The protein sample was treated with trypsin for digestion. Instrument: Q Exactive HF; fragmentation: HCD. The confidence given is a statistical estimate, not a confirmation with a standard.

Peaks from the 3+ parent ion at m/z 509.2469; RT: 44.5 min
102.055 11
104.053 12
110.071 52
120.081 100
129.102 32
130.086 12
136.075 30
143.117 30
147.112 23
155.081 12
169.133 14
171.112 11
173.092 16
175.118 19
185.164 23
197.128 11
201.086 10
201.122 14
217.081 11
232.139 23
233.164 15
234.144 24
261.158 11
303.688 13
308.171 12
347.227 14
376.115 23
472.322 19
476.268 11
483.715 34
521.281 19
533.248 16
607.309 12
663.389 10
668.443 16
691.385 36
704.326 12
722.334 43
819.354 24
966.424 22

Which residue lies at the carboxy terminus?
Arginine (R)

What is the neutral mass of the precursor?
The neutral mass is 1524.719 Da, from (m/z − 1.00728) × 3.

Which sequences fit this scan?
EAFLVFDDNKDGR (near certain, 99%)

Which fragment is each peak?
102.055 a1, 120.081 Imm-F, 173.092 a2, 175.118 y1, 201.086 b2, 232.139 y2, 483.715 y8^2+, 533.248 y9^2+, 704.326 y6, 819.354 y7, 966.424 y8

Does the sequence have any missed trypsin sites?
1; cleavage was missed after K10.

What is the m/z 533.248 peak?
The annotation at m/z 533.248 is y9^2+, which stands for the last 9 residues (VFDDNKDGR), charge 2+.